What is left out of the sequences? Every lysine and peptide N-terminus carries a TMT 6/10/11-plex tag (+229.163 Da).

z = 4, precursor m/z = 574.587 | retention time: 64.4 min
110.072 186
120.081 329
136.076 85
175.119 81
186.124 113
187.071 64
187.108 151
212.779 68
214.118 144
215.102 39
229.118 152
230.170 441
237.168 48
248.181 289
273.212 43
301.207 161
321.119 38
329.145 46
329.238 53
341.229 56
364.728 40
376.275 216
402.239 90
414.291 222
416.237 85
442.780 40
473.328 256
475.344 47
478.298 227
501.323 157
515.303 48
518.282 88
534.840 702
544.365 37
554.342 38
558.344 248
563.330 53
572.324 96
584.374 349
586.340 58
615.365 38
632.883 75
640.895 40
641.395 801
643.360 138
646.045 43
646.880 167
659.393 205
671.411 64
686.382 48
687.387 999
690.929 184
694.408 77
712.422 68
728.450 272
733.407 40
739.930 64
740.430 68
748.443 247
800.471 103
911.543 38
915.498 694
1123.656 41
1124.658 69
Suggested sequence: AISGEIDVNVIARPSAPK
How sure: 99%
Competing matches: none
Modified residues: only the fixed ones
Theoretical neutral mass: 2294.3364 Da
Backbone bonds with an ion: 16 of 17
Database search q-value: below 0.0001
Source protein: Titin (TTN, A0A5F5PKC5)
Taxon: Equus caballus
Order taken from the database: P14-S15
Marked peaks: 687.39 [b5], 641.40 [y10^2+], 534.84 [y8^2+], 915.50 [b7], 230.17 [whole tag], 584.37 [y9^2+], 728.45 [y5], 473.33 [y2], 558.34 [b4], 748.44 [y12^2+], 478.30 [y7^2+], 414.29 [b2], 376.28 [y1], 659.39 [a5], 690.93 [y11^2+], 301.21 [b1], 501.32 [b3], 229.12 [internal ID], 187.11 [internal DV-28], 214.12 [internal VN], 186.12 [internal VN-28], 800.47 [b6], 632.88 [y10-17^2+], 740.43 [y12-17^2+ M+1], 187.07 [internal GE], 739.93 [y12-17^2+], 341.23 [internal IAR], 237.17 [y2^2+], 329.15 [internal DVN], 273.21 [a1], 364.73 [y5^2+], 442.78 [y6^2+], 215.10 [internal DV], 544.37 [y3]

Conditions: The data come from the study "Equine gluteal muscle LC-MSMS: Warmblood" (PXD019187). Sample: Equus caballus. Sample details: strain: Warmblood; material: gluteus medius muscle; mixed groups: myofibrillar myopathy and control horses in one TMT10 set; extract: RIPA buffer protein extract, tryptic peptides. enzyme=trypsin. MS/MS acquired on Q Exactive HF.